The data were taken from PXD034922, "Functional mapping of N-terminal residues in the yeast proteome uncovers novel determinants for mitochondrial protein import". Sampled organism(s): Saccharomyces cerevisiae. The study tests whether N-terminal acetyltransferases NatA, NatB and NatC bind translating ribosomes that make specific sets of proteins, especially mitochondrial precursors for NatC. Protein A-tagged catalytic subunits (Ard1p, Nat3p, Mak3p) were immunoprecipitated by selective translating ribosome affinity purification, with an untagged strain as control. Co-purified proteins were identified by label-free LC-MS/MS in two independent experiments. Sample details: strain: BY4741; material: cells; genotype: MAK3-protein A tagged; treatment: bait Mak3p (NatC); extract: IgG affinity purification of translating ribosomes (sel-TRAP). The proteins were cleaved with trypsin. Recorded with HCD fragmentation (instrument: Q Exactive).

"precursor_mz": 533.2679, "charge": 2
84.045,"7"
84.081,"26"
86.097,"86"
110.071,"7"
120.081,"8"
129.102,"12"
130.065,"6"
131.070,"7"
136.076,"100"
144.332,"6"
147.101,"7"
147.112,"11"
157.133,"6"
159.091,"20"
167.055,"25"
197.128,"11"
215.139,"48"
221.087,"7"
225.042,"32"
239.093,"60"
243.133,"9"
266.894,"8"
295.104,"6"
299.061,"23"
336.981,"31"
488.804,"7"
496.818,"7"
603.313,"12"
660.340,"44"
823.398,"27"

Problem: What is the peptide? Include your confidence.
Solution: {"ELYGPDLMK": 0.99}

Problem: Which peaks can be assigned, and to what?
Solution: immonium E-H2O = 84.045, immonium K-NH3 = 84.081, immonium L/I = 86.097, y1-H2O+ = 129.102, immonium Y = 136.076, y1+ = 147.112, a2+ = 215.139, b2+ = 243.133, y5+ = 603.313, y6+ = 660.340, y7+ = 823.398

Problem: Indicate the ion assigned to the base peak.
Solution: The ion observed at m/z 136.076 is immonium Y. It represents the immonium ion of tyrosine.